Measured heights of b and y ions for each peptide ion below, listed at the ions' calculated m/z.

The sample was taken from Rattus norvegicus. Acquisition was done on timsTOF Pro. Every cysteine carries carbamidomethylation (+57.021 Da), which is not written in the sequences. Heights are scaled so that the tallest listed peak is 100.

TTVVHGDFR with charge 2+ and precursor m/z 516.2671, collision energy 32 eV
302.171 [45%] <b(3)>
322.187 [80%] <y(2)>
401.239 [47%] <b(4)>
437.214 [42%] <y(3)>
494.236 [60%] <y(4)>
538.298 [18%] <b(5)>
631.295 [100%] <y(5)>
710.347 [34%] <b(7)>
730.363 [71%] <y(6)>
829.432 [73%] <y(7)>
930.479 [17%] <y(8)>

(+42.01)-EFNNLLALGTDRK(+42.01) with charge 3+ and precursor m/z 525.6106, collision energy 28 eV
561.299 [100%] <y(4)>
618.321 [61%] <y(5)>
731.405 [51%] <y(6)>
802.442 [40%] <y(7)>
844.420 [54%] <b(7)>

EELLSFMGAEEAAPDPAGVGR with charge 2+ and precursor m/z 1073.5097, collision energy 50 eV
232.140 [74%] <y(2)>
388.230 [13%] <y(4)>
485.261 [99%] <b(4)>
556.320 [47%] <y(6)>
572.293 [67%] <b(5)>
671.347 [59%] <y(7)>
768.400 [76%] <y(8)>
839.437 [100%] <y(9)>
850.401 [82%] <b(7)>
907.423 [53%] <b(8)>
910.474 [39%] <y(10)>
978.460 [55%] <b(9)>
1039.517 [13%] <y(11)>

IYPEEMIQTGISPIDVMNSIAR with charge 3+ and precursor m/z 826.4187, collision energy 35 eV
246.156 [80%] <y(2)>
277.155 [100%] <b(2)>
558.297 [59%] <y(10)^2>
560.315 [68%] <y(5)>
601.814 [72%] <y(11)^2>
691.356 [61%] <y(6)>
737.390 [40%] <y(14)^2>
763.333 [57%] <b(6)>
790.424 [48%] <y(7)>
801.419 [22%] <y(15)^2>
876.417 [40%] <b(7)>
905.451 [18%] <y(8)>
923.482 [44%] <y(17)^2>
1101.051 [81%] <y(20)^2>
1115.588 [71%] <y(10)>
1162.545 [44%] <b(10)>
1202.620 [36%] <y(11)>

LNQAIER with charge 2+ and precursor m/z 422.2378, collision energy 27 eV
228.134 [63%] <b(2)>
304.162 [100%] <y(2)>
417.246 [44%] <y(3)>
488.283 [47%] <y(4)>
616.341 [100%] <y(5)>
730.384 [92%] <y(6)>

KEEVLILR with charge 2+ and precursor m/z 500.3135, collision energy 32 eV
288.203 [41%] <y(2)>
401.287 [16%] <y(3)>
514.371 [20%] <y(4)>
599.340 [10%] <b(5)>
613.440 [26%] <y(5)>
712.424 [2%] <b(6)>
742.482 [100%] <y(6)>
871.525 [2%] <y(7)>

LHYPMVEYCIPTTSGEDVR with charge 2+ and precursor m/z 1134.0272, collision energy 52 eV
251.150 [100%] <b(2)>
414.214 [63%] <b(3)>
741.375 [52%] <b(6)>
961.458 [58%] <y(9)>
1193.512 [16%] <b(9)>
1234.573 [25%] <y(11)>
1306.596 [30%] <b(10)>
1526.679 [9%] <y(13)>

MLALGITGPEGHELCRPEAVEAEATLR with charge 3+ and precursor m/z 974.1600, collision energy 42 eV
316.169 [23%] <b(3)>
389.251 [46%] <y(3)>
429.253 [34%] <b(4)>
460.288 [28%] <y(4)>
486.274 [31%] <b(5)>
599.359 [100%] <b(6)>
660.367 [65%] <y(6)>
700.406 [29%] <b(7)>
757.428 [26%] <b(8)>
959.516 [10%] <y(9)>
969.479 [45%] <y(17)^2>
983.523 [10%] <b(10)>
1082.526 [51%] <y(19)^2>
1111.037 [29%] <y(20)^2>
1161.561 [35%] <y(21)^2>
1185.611 [36%] <y(11)>
1218.103 [59%] <y(22)^2>
1231.096 [24%] <b(23)^2>
1246.614 [22%] <y(23)^2>
1303.156 [51%] <y(24)^2>
1338.674 [24%] <y(25)^2>

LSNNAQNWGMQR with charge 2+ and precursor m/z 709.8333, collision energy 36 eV
303.178 [55%] <y(2)>
429.209 [47%] <b(4)>
434.218 [14%] <y(3)>
491.239 [97%] <y(4)>
500.246 [100%] <b(5)>
677.319 [36%] <y(5)>
742.348 [63%] <b(7)>
791.362 [53%] <y(6)>
919.420 [66%] <y(7)>
928.427 [75%] <b(8)>
990.457 [48%] <y(8)>
1104.500 [60%] <y(9)>